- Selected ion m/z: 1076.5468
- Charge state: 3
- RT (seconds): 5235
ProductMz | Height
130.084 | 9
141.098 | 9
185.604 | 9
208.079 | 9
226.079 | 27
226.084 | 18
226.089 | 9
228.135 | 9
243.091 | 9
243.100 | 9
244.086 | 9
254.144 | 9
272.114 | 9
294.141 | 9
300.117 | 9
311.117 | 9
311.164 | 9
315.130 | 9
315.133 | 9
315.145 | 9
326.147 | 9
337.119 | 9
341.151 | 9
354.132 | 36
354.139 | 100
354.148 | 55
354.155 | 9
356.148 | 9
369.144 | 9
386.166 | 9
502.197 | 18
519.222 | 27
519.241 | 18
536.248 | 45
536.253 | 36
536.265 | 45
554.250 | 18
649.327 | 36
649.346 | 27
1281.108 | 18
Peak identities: 1281.108 (y24^2); 226.084 (b2 +(pyro)-QN); 354.139 (b3 +Q); 554.250 (b5 +VT); 337.119 (b3-NH3); 536.248 (b5-H2O); 649.327 (b6-H2O); 326.147 (a3); 315.130 (int(ANE)); 356.148 (int(PEE)); 386.166 (int(ANEA))
Best candidate: (pyro)-QNQVTILANEAVSAENINPEEAKDAFETAK [about even]
Measured neutral mass: 3226.619 Da

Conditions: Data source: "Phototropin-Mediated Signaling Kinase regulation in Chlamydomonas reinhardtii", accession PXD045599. The sample originates from Chlamydomonas reinhardtii. Protein cleavage by trypsin. Instrument = TripleTOF 5600.